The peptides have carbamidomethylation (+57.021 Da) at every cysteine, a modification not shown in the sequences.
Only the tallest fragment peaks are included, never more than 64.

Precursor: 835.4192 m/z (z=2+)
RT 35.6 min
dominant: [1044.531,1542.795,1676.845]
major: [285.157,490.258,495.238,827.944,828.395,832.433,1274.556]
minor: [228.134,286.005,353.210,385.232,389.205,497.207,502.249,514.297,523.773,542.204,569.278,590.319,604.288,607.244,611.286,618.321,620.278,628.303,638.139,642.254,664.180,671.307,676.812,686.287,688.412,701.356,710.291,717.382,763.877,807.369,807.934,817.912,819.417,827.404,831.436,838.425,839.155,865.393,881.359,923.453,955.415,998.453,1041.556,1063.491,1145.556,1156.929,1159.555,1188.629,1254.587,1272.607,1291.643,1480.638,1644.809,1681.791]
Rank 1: GAVGIN[+0.9840]DPDIEVNVEK [0.45] or other [0.55]
Observed mass: 1668.824 Da
Ions assigned: 228.134 [b3], 285.157 [b4], 628.303 [b7], 717.382 [y6], 1254.587 [y11-H2O], 1272.607 [y11]

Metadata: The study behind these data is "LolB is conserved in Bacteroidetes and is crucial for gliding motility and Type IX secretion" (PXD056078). Organism: Flavobacterium johnsoniae. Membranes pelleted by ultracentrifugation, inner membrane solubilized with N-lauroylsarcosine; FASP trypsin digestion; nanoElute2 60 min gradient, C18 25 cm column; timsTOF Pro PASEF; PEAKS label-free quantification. Enzyme: trypsin. Spectra were acquired on timsTOF Pro.